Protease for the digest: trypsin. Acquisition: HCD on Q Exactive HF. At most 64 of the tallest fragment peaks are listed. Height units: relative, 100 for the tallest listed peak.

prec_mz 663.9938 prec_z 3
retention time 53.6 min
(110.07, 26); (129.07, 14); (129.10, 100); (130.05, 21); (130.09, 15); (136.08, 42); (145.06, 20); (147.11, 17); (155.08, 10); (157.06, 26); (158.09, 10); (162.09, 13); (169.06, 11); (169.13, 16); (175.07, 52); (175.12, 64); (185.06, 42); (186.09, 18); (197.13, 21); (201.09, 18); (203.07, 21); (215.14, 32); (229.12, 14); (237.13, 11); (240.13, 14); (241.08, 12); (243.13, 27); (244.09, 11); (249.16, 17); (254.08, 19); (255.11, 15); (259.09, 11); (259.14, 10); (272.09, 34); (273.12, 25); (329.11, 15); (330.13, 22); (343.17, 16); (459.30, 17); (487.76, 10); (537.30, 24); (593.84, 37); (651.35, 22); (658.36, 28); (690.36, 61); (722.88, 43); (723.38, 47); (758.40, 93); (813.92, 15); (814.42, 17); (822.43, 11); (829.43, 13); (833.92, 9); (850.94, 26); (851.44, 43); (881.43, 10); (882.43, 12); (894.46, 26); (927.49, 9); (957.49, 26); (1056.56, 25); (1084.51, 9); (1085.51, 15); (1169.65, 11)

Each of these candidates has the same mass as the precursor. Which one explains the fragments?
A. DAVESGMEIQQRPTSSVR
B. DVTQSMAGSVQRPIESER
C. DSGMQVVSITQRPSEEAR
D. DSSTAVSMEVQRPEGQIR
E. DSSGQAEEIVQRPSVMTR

DSSGQAEEIVQRPSVMTR, candidate E.

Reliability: secure
Peak labels: y13(2+) = 758.40 | y1 = 175.12 | y6 = 690.36 | a2 = 175.07 | y12(2+) M+1 = 723.38 | y15(2+) M+1 = 851.44 | y12(2+) = 722.88 | b2-H2O = 185.06 | y10(2+) = 593.84 | b3-H2O = 272.09 | int. EI-CO = 215.14 | y11(2+) = 658.36 | int. EI = 243.13 | y16(2+) = 894.46 | y8-NH3 = 957.49 | y15(2+) = 850.94 | y9-NH3 = 1056.56 | int. SGQ = 273.12 | y9(2+) = 537.30 | int. AEE = 330.13 | b2 = 203.07 | int. SG = 145.06 | int. GQ = 186.09 | int. AE = 201.09 | y14-NH3(2+) M+1 = 814.42 | y14-NH3(2+) = 813.92 | int. SGQ-H2O = 255.11 | b4-H2O = 329.11 | y7-NH3 = 829.43 | int. EE-H2O = 241.08 | int. EE = 259.09 | y10-NH3 = 1169.65 | y14(2+) = 822.43 | y2-NH3 = 259.14 | y8(2+) = 487.76 | y1-NH3 = 158.09